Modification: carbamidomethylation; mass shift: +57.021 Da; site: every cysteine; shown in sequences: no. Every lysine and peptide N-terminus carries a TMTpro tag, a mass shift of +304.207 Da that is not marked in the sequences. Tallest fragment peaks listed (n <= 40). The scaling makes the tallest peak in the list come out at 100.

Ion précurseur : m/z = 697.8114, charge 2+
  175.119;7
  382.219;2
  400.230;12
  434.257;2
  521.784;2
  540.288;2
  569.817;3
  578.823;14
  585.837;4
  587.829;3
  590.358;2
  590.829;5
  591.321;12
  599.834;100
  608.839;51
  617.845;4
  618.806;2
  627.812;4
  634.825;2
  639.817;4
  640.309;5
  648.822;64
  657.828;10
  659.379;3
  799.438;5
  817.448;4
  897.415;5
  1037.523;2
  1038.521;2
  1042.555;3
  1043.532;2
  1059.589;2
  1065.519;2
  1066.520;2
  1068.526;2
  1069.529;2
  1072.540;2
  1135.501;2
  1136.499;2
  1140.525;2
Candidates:
#1 ERS[Phospho]AS[Phospho]PQR (99%)
Modifications: phosphorylation on S3 and phosphorylation on S5
Molecular formula: C44[13C]7H90N16[15N]2O23P2
Theoretical neutral mass: 1393.6077 Da
Precursor error: +0.4 ppm
Explained intensity: 27%
Cleavages seen: 4 of 7
Protein match: Membrane-associated guanylate kinase, WW and PDZ domain-containing protein 2 (MAGI2, Q86UL8)
Location: 1315-1322
Species: Homo sapiens
Residues whose order the peaks leave open: S3-S5, P6-Q7
Assignments:
  175.119;7 <y1>
  382.219;2 <y3-H2O>
  400.230;12 <y3>
  434.257;2 <b1>
  521.784;2 <unassigned>
  540.288;2 <y5-H3PO4>
  569.817;3 <unassigned>
  578.823;14 <unassigned>
  585.837;4 <unassigned>
  587.829;3 <unassigned>
  590.358;2 <b2>
  590.829;5 <unassigned>
  591.321;12 <unassigned>
  599.834;100 <unassigned>
  608.839;51 <unassigned>
  617.845;4 <unassigned>
  618.806;2 <unassigned>
  627.812;4 <unassigned>
  634.825;2 <unassigned>
  639.817;4 <unassigned>
  640.309;5 <unassigned>
  648.822;64 <precursor-H3PO4(2+)>
  657.828;10 <unassigned>
  659.379;3 <b3-H3PO4>
  799.438;5 <unassigned>
  817.448;4 <unassigned>
  897.415;5 <b5-H3PO4>
  1037.523;2 <unassigned>
  1038.521;2 <unassigned>
  1042.555;3 <unassigned>
  1043.532;2 <unassigned>
  1059.589;2 <unassigned>
  1065.519;2 <unassigned>
  1066.520;2 <unassigned>
  1068.526;2 <unassigned>
  1069.529;2 <unassigned>
  1072.540;2 <unassigned>
  1135.501;2 <unassigned>
  1136.499;2 <unassigned>
  1140.525;2 <unassigned>

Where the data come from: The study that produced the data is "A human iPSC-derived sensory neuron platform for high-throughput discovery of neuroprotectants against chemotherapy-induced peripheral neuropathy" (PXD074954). Source species: Homo sapiens. Proteolysis was carried out with trypsin. Fragmentation by HCD; spectra measured on Orbitrap Ascend.